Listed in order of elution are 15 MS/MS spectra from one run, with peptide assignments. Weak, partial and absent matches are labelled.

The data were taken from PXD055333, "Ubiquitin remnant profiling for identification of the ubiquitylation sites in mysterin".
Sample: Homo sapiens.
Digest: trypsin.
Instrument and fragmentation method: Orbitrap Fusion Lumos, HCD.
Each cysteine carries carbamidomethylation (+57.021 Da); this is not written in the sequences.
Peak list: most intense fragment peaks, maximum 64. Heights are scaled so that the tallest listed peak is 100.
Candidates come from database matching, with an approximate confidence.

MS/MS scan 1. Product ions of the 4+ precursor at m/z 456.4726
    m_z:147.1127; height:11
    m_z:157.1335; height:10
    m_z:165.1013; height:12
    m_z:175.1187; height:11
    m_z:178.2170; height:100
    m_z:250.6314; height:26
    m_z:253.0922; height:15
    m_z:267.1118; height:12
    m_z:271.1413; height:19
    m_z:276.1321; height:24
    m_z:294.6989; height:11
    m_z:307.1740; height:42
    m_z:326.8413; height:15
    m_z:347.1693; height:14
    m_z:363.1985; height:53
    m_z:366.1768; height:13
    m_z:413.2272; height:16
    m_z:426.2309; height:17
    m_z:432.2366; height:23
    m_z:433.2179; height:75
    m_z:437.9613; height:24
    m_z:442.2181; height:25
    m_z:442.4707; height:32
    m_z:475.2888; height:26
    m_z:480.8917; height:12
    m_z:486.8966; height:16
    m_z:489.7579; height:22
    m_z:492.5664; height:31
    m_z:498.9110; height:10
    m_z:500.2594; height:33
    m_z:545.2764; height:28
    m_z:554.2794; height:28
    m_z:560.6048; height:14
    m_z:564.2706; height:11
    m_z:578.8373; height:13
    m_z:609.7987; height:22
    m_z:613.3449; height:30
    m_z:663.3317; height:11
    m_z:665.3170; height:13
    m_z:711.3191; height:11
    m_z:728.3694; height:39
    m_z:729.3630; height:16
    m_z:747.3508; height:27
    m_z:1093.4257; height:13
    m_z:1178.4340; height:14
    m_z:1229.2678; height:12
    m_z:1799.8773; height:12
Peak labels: 175.12: y1, 363.20: y3, 500.26: y4, 250.63: y4++, 613.34: y5, 307.17: y5++, 728.37: y6, 433.22: y7++, 489.76: y8++, 326.84: y8+++, 554.28: y9++, 747.35: y12++, 545.28: y9-H2O++, 609.80: y10-NH3++, 253.09: internal HD, 366.18: internal LHD
Potential peptides:
* SK[+114.0429]EEQELHDIHSTR [99%]
Calculated mass: 1821.8606 Da | Share of listed intensity explained: 45% | Bond coverage: 9 of 13 | Source protein: Neuronal membrane glycoprotein M6-a (GPM6A, P51674) | Taxon: Homo sapiens | Stretches of unproven order: S1-K2, E3-Q5, S12-T13

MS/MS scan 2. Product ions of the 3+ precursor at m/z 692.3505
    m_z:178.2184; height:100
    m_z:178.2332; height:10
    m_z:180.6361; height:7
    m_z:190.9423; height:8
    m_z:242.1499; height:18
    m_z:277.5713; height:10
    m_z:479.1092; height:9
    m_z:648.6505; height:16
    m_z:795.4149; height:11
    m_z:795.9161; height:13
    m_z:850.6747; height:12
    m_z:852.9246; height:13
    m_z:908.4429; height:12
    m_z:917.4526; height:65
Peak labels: 795.41: y13++, 852.92: y14++, 917.45: y15++, 242.15: b2, 908.44: y15-H2O++, 795.92: y13++ M+1
Potential peptides:
* LQEDTDK[+114.0429]ANKQSSVLER [35%]
* LQEDTDKANK[+114.0429]QSSVLER [25%]
Localization is not certain.

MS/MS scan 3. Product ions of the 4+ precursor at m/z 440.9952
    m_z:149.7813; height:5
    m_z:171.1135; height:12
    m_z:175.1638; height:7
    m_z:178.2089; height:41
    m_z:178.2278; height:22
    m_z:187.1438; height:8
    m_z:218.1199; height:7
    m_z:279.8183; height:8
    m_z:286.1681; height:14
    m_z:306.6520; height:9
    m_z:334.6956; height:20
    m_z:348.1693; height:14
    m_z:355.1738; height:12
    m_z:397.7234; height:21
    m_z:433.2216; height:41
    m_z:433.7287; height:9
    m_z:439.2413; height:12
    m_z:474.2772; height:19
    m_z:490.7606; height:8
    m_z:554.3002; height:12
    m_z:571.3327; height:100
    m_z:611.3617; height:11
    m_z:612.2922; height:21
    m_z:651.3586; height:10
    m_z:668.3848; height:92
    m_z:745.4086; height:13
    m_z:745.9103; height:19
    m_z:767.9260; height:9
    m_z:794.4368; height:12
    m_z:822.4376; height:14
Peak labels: 474.28: y3, 571.33: y4, 286.17: y4++, 668.38: y5, 334.70: y5++, 745.41: y12++, 171.11: b2, 490.76: b9++, 554.30: y4-NH3, 651.36: y5-NH3, 433.22: b8-H2O++, 612.29: internal PTRPC, 745.91: y12++ M+1
Potential peptides:
* IGTPTRPCPLPPGK[+114.0429]R [90%]
Calculated mass: 1759.9516 Da | Share of listed intensity explained: 63% | Bond coverage: 6 of 14 | Source protein: Epidermal growth factor receptor substrate 15 (EPS15, P42566) | Taxon: Homo sapiens | Stretches of unproven order: I1-G2, P4-P9, G13-R15

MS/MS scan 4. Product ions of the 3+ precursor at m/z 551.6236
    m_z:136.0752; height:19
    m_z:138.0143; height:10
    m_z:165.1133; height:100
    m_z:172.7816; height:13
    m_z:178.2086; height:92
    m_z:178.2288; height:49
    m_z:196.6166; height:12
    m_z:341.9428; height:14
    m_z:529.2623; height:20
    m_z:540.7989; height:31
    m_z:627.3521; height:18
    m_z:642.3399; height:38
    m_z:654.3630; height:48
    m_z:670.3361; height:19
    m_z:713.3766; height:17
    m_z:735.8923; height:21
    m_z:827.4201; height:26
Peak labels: 529.26: y4, 642.34: y5, 713.38: y6, 827.42: y7, 670.34: y12++, 627.35: b5
Potential peptides:
* K[+114.0429]AALEAQNALHNMK [90%]
Calculated mass: 1651.8464 Da | Share of listed intensity explained: 25% | Bond coverage: 6 of 13 | Source protein: CUGBP Elav-like family member 1 (CELF1, Q92879) | Taxon: Homo sapiens | Stretches of unproven order: K1-A2, A3-E5, A6-Q7, H11-K14

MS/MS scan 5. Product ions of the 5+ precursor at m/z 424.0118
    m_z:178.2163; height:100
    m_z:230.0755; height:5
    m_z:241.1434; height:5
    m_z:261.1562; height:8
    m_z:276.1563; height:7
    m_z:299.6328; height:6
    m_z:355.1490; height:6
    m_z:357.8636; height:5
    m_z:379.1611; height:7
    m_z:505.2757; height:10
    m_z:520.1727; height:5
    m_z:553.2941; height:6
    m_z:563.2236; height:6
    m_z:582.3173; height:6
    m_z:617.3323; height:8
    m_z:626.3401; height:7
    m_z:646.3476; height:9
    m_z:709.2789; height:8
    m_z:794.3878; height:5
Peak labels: 276.16: y2, 709.28: b6, 355.15: b6++, 563.22: b5-H2O
Potential peptides:
* AQHEDQVEQYK[+114.0429]KELEK [30%]
* AQHEDQVEQYKK[+114.0429]ELEK [30%]
Localization is not certain.

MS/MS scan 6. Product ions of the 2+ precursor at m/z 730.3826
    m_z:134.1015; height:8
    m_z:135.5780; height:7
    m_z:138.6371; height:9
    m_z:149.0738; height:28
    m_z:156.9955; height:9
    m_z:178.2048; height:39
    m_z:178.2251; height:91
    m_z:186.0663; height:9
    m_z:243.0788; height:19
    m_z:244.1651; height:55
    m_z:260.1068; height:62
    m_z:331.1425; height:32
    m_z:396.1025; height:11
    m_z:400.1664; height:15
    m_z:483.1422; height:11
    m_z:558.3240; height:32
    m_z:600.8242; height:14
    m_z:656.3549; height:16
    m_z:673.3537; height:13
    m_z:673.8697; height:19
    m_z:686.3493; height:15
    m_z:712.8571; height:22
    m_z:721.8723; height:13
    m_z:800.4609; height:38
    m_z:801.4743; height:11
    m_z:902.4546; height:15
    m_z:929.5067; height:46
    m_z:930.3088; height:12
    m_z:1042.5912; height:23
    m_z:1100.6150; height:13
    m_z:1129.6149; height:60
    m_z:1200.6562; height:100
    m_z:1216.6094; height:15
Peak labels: 244.17: y2, 558.32: y6, 800.46: y7, 929.51: y8, 1042.59: y9, 1129.61: y10, 1200.66: y11, 600.82: y11++, 260.11: b2, 331.14: b3, 902.45: b7, 1216.61: b11, 656.35: y12-NH3++, 243.08: b2-NH3, 400.17: b4-H2O, 721.87: p-NH3++
Potential peptides:
* MQASIEK[+114.0429]GGSLPK [99%]
Calculated mass: 1458.7501 Da | Share of listed intensity explained: 63% | Bond coverage: 7 of 12 | Source protein: Nucleophosmin (NPM1, P06748) | Taxon: Homo sapiens | Stretches of unproven order: M1-Q2, G8-L11, P12-K13

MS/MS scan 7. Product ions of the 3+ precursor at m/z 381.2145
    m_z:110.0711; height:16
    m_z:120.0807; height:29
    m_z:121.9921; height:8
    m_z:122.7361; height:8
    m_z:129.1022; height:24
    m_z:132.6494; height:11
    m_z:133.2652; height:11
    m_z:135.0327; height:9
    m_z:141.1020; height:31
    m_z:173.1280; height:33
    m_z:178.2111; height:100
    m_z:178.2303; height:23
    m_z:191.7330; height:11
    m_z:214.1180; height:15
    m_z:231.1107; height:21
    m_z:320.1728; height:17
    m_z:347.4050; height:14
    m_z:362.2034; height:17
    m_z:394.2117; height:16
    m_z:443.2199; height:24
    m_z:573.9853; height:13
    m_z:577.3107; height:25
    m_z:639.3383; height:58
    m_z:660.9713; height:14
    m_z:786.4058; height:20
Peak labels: 443.22: y3, 639.34: y5, 320.17: y5++, 786.41: y6, 110.07: immonium H, 120.08: immonium F
Potential peptides:
* LK[+114.0429]FPVHMR [90%]
Calculated mass: 1140.6226 Da | Share of listed intensity explained: 29% | Bond coverage: 3 of 7 | Source protein: E3 ubiquitin-protein ligase NEDD4-like (NEDD4L, Q96PU5) | Taxon: Homo sapiens | Stretches of unproven order: L1-K2, P4-V5, H6-R8

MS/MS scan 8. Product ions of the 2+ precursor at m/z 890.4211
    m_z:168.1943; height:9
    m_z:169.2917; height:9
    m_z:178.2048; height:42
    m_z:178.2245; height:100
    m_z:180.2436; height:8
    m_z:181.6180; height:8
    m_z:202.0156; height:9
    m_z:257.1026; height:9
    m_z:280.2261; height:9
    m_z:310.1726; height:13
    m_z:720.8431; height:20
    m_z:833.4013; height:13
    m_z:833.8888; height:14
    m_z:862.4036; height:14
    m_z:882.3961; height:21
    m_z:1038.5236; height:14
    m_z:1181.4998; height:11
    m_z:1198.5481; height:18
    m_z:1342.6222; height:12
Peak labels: 310.17: y2, 1038.52: y8, 1198.55: y9, 720.84: y10++, 1342.62: b10
Potential peptides:
* [-17.0265]-QLDK[+114.0429]CSIERDQYK [90%]
Calculated mass: 1778.8257 Da | Share of listed intensity explained: 22% | Bond coverage: 5 of 12 | Source protein: MORC family CW-type zinc finger protein 3 (MORC3, Q14149) | Taxon: Homo sapiens | Stretches of unproven order: Q1-D3, S6-D10, Y12-K13

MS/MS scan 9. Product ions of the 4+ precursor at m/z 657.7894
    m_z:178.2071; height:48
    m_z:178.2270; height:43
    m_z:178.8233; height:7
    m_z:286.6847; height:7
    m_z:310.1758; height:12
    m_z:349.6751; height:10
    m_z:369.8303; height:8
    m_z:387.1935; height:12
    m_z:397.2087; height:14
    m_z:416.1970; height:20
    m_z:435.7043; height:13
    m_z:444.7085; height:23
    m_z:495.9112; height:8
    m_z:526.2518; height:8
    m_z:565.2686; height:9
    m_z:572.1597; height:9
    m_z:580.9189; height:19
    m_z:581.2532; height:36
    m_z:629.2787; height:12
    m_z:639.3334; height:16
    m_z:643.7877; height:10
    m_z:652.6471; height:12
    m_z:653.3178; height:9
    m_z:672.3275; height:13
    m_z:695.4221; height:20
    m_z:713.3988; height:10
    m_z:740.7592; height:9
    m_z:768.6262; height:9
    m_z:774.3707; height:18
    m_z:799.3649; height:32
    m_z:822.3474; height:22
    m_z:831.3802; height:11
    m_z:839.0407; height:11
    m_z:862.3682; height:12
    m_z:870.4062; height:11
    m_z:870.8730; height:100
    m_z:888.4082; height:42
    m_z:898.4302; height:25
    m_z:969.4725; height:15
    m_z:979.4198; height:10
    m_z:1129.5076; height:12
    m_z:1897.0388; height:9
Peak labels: 310.18: y2, 397.21: y3, 526.25: y4, 639.33: y5, 799.36: y6, 898.43: y7, 969.47: y8, 1129.51: y9, 822.35: y13++, 870.87: y14++, 580.92: y14+++, 672.33: b5, 387.19: b6++, 888.41: b7, 444.71: b7++, 862.37: y14-NH3++, 870.41: b7-H2O, 435.70: b7-H2O++, 581.25: y14+++ M+1
Potential peptides:
* KGDK[+114.0429]ETDPDFDHCAVCIESYK [85%]
* K[+114.0429]GDKETDPDFDHCAVCIESYK [15%]
Localization is not certain.
Calculated mass: 2627.1268 Da | Share of listed intensity explained: 58% | Bond coverage: 12 of 20 | Source protein: E3 ubiquitin-protein ligase RNF130 (RNF130, Q86XS8) | Taxon: Homo sapiens | Stretches of unproven order: K1-E5, D9-H12, Y20-K21

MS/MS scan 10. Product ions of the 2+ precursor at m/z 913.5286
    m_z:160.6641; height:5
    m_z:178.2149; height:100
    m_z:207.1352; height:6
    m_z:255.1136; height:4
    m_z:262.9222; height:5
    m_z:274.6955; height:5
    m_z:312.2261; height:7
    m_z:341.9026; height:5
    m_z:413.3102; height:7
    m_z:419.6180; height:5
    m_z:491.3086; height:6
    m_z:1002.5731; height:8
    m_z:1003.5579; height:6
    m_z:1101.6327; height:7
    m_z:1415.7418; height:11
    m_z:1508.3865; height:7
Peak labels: 1002.57: y8, 1101.63: y9, 1415.74: y13, 312.23: b3
Potential peptides:
* VLVVGDAAVGK[+114.0429]TSLVQR [90%]
Calculated mass: 1825.0421 Da | Share of listed intensity explained: 17% | Bond coverage: 4 of 16 | Source protein: Ras-related protein Rab-7L1 (RAB29, O14966) | Taxon: Homo sapiens | Stretches of unproven order: V1-V3, G5-A8, G10-R17

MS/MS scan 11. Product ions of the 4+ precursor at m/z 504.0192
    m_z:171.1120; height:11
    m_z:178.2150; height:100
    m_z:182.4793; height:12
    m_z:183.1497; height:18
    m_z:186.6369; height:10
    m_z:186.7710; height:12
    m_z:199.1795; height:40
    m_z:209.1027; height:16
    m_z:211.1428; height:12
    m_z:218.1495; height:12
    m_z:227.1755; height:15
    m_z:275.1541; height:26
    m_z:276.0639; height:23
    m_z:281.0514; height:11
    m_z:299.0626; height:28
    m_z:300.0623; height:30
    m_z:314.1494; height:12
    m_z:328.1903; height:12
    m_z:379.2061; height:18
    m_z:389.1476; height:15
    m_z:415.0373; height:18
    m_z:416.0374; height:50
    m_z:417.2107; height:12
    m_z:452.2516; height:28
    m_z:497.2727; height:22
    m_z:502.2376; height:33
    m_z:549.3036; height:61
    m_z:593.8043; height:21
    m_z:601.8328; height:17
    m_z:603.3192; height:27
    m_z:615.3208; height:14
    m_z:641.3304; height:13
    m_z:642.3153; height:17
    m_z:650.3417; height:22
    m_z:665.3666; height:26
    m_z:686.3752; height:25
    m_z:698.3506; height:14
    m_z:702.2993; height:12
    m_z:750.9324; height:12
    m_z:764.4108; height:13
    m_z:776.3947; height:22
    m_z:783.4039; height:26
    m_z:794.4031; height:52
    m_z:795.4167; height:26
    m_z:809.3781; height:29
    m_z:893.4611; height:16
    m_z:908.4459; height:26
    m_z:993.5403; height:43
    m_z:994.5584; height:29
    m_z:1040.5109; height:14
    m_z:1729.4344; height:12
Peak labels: 218.15: y2, 452.25: y4, 549.30: y5, 275.15: y5++, 783.40: y7, 993.54: y9, 497.27: y9++, 686.38: y13++, 171.11: b2, 642.32: b5, 650.34: b12-H2O++, 379.21: internal GIAH
Potential peptides:
* LGDNK[+114.0429]GIAHPISFPSFAK [90%]
Calculated mass: 2012.0480 Da | Share of listed intensity explained: 26% | Bond coverage: 7 of 17 | Source protein: E3 SUMO-protein ligase ZNF451 (ZNF451, Q9Y4E5) | Taxon: Homo sapiens | Stretches of unproven order: L1-G2, D3-K5, G6-H9, P10-I11, S12-F13, S15-F16, A17-K18

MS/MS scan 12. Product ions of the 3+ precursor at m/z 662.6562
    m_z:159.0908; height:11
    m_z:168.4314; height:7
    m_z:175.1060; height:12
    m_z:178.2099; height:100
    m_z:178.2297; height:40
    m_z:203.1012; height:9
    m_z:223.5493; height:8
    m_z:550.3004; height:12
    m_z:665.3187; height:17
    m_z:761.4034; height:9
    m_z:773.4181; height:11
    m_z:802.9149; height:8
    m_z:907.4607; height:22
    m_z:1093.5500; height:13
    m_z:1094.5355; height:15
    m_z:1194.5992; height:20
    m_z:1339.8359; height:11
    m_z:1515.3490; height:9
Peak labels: 550.30: y4, 665.32: y5, 907.46: y6, 1093.55: y7, 1194.60: y8, 203.10: b2, 175.11: a2, 159.09: immonium W
Potential peptides:
* TTGAFWQTWK[+114.0429]DFEVR [90%]
Calculated mass: 1984.9432 Da | Share of listed intensity explained: 35% | Bond coverage: 6 of 14 | Source protein: Pre-mRNA-splicing factor SYF1 (XAB2, Q9HCS7) | Taxon: Homo sapiens | Stretches of unproven order: G3-Q7, F12-R15

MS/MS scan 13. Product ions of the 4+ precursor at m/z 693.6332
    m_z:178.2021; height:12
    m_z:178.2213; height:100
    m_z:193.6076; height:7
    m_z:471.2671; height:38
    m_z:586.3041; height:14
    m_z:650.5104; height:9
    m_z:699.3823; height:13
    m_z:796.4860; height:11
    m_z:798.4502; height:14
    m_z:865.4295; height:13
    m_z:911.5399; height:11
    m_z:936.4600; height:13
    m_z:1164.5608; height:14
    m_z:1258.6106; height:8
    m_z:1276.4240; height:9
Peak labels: 471.27: y4, 586.30: y5, 699.38: y6, 798.45: y7, 911.54: y8, 865.43: b7, 936.46: b8, 1164.56: b10
Potential peptides:
* AYVRDPYALDLIDK[+114.0429]LLVLDPAQR [90%]
Calculated mass: 2770.5018 Da | Share of listed intensity explained: 45% | Bond coverage: 8 of 22 | Source protein: Cyclin-dependent kinase 9 (CDK9, P50750) | Taxon: Homo sapiens | Stretches of unproven order: A1-Y7, L9-D10, L11-L15, P20-R23

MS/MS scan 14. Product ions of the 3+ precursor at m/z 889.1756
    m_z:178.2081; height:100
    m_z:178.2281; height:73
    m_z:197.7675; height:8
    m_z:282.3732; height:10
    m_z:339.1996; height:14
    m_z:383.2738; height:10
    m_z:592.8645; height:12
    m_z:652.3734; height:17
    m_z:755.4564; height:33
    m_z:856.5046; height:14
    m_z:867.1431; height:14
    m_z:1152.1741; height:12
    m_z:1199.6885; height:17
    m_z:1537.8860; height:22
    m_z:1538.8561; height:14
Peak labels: 755.46: y5, 856.50: y6, 1199.69: y9, 1537.89: y12
Potential peptides:
* YSLPASPSVILPIQVMLTPLQK[+114.0429]R [60%]

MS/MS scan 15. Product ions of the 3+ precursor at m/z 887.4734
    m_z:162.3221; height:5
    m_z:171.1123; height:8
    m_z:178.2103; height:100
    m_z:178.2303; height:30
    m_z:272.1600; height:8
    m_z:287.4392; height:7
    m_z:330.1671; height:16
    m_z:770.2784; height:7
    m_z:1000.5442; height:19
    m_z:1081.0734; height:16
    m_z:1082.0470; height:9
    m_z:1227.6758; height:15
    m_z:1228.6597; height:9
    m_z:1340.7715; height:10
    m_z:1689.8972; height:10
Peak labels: 1000.54: y8, 1227.68: y10, 1340.77: y11, 1689.90: y14, 1081.07: y18++, 171.11: b2, 272.16: b3, 330.17: internal TLD
Potential peptides:
* AVTLDPNFLDAYINLGNVLK[+114.0429]EAR [90%]
Calculated mass: 2659.3970 Da | Share of listed intensity explained: 38% | Bond coverage: 7 of 22 | Source protein: UDP-N-acetylglucosamine--peptide N-acetylglucosaminyltransferase 110 kDa subunit (OGT, O15294) | Taxon: Homo sapiens | Stretches of unproven order: A1-V2, L4-D5, P6-L9, D10-Y12, N14-L15, G16-R23